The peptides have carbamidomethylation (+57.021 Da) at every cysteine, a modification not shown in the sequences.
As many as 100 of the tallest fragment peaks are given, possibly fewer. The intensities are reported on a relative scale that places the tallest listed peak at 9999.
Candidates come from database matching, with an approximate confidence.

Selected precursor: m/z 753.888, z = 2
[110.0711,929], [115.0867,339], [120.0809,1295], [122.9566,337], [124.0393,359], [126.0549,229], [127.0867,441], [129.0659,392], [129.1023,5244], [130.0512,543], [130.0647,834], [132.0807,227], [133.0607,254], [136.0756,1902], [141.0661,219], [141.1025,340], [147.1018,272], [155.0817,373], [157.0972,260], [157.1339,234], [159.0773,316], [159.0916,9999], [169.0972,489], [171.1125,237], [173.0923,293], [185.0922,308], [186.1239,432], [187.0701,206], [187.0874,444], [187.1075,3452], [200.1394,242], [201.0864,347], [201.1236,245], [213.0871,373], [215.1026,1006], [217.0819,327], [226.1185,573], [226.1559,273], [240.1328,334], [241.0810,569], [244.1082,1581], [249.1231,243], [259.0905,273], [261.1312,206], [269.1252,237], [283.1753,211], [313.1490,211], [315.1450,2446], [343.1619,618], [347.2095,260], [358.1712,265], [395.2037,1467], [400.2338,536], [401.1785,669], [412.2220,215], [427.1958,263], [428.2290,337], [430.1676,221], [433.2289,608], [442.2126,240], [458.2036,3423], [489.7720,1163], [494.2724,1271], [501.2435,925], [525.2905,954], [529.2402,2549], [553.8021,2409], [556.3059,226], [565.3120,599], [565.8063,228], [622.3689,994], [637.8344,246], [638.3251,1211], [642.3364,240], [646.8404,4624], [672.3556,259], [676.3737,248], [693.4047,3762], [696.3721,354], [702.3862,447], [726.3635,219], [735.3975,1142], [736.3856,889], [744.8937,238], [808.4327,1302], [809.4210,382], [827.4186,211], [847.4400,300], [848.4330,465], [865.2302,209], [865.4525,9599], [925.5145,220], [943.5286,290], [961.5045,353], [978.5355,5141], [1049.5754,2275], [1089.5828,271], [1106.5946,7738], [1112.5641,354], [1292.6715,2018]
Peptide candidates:
1. DVWGAIGDAKVGRY (high)
Modified residues: none; Calculated mass: 1505.7627 Da; Explained intensity: 79%; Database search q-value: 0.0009; Observed mass: 1505.761 Da; Residues whose order the peaks leave open: G12-Y14
Peak assignments:
GA internal 129.07
VG-CO internal 129.10
imm(Y) 136.08
VG internal 157.10
DA-CO internal 159.08
imm(W) 159.09
IG internal 171.11
DA internal 187.07
a2 187.11
AK internal 200.14
b2 215.10
WG internal 244.11
WGA internal 315.15
y3 395.20
b3 401.18
WGAI internal 428.23
y8++ 433.23
b4 458.20
y9++ 489.77
y4 494.27
a5 501.24
y10++ 525.29
b5 529.24
y11++ 553.80
y5 622.37
y12-H2O++ 637.83
y12-NH3++ 638.33
y12++ 646.84
y6-NH3 676.37
y6 693.40
y13++ 696.37
y7 808.43
y8-H2O 847.44
y8-NH3 848.43
y8 865.45
y9-NH3 961.50
y9 978.54
y10 1049.58
y11 1106.59
b11 1112.56
y12 1292.67

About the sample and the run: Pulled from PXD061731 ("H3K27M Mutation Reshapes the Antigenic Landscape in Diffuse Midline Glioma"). The sample under study is from Homo sapiens. The spectra come from peptides that were not subjected to protease digestion. Measured on Orbitrap Exploris 480 (HCD).